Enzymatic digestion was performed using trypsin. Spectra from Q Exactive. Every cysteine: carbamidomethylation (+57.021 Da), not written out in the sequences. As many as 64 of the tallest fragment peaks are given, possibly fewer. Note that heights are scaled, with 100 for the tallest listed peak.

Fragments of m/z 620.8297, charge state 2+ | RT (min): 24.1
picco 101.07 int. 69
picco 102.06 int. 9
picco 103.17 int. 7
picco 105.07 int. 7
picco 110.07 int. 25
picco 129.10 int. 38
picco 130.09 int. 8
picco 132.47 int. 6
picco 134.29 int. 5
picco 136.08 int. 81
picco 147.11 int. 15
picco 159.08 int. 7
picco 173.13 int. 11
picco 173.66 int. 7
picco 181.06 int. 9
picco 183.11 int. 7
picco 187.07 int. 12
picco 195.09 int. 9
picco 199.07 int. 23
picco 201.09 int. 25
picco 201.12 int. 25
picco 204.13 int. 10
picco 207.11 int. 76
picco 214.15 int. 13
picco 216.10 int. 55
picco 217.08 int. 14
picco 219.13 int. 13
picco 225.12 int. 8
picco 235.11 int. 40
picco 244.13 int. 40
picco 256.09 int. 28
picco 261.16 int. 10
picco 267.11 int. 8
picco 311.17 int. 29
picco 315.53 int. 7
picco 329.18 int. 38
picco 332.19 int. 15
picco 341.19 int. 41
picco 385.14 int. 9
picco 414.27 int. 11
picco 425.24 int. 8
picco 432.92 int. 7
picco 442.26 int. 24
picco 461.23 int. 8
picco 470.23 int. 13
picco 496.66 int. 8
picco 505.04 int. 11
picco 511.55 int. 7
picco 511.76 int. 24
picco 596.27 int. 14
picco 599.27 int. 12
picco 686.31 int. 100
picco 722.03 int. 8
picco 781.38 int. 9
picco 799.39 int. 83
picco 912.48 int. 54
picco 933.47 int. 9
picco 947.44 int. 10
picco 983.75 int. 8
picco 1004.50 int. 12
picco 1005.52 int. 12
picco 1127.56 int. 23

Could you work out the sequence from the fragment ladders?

The 2+ precursor at m/z 620.8297 corresponds to a neutral mass of 1239.645 Da.

y ladder (C-terminus first), start = water + proton (19.018):
y1 147.11: +128.09 = K
y2 204.13: +57.02 = G
y3 341.19: +137.06 = H
y4 470.23: +129.04 = E
y5 599.27: +129.04 = E
y6 686.31: +87.04 = S
y7 799.39: +113.08 = L/I
y8 912.48: +113.09 = L/I
y10 1127.56: +215.08 = maybe N + T, or Q + S; order not shown
Subtracting the last y ion from MH+: 113.09 = L/I

b series, N-terminal end first, starting from the mass of a proton (1.007):
b2 201.12: +200.11 = maybe L/I + S, or T + V; order not shown
b3 329.18: +128.06 = Q
b4 442.26: +113.08 = L/I

From b 201.12, y 1127.56 and the neutral mass: 87.02 = S

For the matched peptide, ISQLISEEHGK, the calculated mass is 1239.646 Da. These steps cannot tell L from I.

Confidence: secure
Peaks accounted for:
- y6, 686.31
- y7, 799.39
- immonium Q, 101.07
- internal-SQ, 216.10
- y8, 912.48
- y3, 341.19
- y1-H2O, 129.10
- b3, 329.18
- b3-H2O, 311.17
- b2, 201.12
- immonium H, 110.07
- b4, 442.26
- y9-H2O 2+, 511.76
- y10, 1127.56
- internal-SE-H2O, 199.07
- y1, 147.11
- internal-SE, 217.08
- y4, 470.23
- y5, 599.27
- a4, 414.27
- a2, 173.13
- y2, 204.13
- immonium E, 102.06
- y7-H2O, 781.38
- internal-HG, 195.09
- y1-NH3, 130.09
- b4-NH3, 425.24
- internal-EH, 267.11
- b2-H2O, 183.11